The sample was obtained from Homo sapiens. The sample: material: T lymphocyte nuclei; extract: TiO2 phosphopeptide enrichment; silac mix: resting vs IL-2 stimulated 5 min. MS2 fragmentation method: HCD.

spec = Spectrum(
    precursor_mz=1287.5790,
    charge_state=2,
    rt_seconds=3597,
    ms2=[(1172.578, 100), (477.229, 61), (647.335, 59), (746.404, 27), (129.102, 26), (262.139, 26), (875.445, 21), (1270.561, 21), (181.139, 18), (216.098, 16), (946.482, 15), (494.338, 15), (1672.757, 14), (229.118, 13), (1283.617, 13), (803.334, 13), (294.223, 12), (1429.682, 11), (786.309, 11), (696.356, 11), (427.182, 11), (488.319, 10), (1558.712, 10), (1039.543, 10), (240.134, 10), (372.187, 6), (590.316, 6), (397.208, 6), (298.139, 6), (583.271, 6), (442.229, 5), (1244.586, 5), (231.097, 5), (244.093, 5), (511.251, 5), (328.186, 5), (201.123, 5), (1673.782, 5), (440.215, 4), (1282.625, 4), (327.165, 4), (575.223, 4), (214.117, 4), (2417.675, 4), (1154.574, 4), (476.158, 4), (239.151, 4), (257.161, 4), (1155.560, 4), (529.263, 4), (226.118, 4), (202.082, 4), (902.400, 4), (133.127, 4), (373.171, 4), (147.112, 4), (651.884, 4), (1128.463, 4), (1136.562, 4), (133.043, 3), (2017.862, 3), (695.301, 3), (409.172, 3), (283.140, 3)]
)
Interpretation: LDVNSNC(+57.02)VNEEQPEAEVGISQKD
Probability: 99%
Precursor error: -4.5 ppm
Protein's organism: Homo sapiens
Order not shown by the fragments: L1-D2, N6-C7, E11-Q12, P13-E14, S20-Q21, K22-D23
Peaks accounted for: 133.04 = C(cam) immonium; 201.12 = a2; 202.08 = int(NS); 214.12 = int(VN); 216.10 = int(SQ); 226.12 = int(QP); 229.12 = b2; 244.09 = int(NE); 257.16 = int(QK); 262.14 = y2; 298.14 = int(PEA); 328.19 = b3; 372.19 = y3-H2O; 373.17 = y3-NH3; 427.18 = int(PEAE); 442.23 = b4; 476.16 = int(NSNC(+57.02)); 477.23 = y4; 511.25 = b5-H2O; 529.26 = b5; 583.27 = int(PEAEVG); 590.32 = y5; 647.34 = y6; 746.40 = y7; 786.31 = b7-NH3; 803.33 = b7; 875.45 = y8; 902.40 = b8; 946.48 = y9; 1128.46 = b10-NH3; 1154.57 = y11-H2O; 1155.56 = y11-NH3; 1172.58 = y11; 1282.63 = y12-H2O; 1283.62 = y12-NH3; 1429.68 = y13; 1558.71 = y14; 1672.76 = y15